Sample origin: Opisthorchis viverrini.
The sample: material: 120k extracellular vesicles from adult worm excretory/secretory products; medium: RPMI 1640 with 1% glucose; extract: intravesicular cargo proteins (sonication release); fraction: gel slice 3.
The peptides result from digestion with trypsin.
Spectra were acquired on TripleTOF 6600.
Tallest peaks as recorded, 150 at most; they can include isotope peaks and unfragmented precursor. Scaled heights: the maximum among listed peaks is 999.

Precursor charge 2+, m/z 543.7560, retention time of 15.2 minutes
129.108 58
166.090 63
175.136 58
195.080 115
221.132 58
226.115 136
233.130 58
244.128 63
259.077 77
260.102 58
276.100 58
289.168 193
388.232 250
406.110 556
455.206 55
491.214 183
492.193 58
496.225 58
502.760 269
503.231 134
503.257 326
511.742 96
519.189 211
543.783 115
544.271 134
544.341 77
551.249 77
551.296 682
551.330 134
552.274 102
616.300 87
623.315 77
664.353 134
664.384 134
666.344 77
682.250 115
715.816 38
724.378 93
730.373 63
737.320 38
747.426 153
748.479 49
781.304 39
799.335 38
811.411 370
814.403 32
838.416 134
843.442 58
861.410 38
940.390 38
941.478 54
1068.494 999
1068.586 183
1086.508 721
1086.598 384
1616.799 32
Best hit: QM(ox)M(ox)IYVNR (prob. 0.99)
Monoisotopic mass: 1085.4998 Da; Precursor error: -2.2 ppm; Explained intensity: 41%; Backbone bonds with an ion: 5 of 7; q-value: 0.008; Measured neutral mass: 1085.497 Da
Peak labels:
| m/z | ion |
|---|---|
| 259.077 | b2-17 |
| 276.100 | b2 |
| 289.168 | y2 |
| 388.232 | y3 |
| 406.110 | b3-17 |
| 519.189 | b4-17 |
| 551.296 | y4 |
| 664.384 | y5 |
| 682.250 | b5-17 |
| 747.426 | y6-64 |
| 781.304 | b6-17 |
| 811.411 | y6 |
| 1086.508 | parent |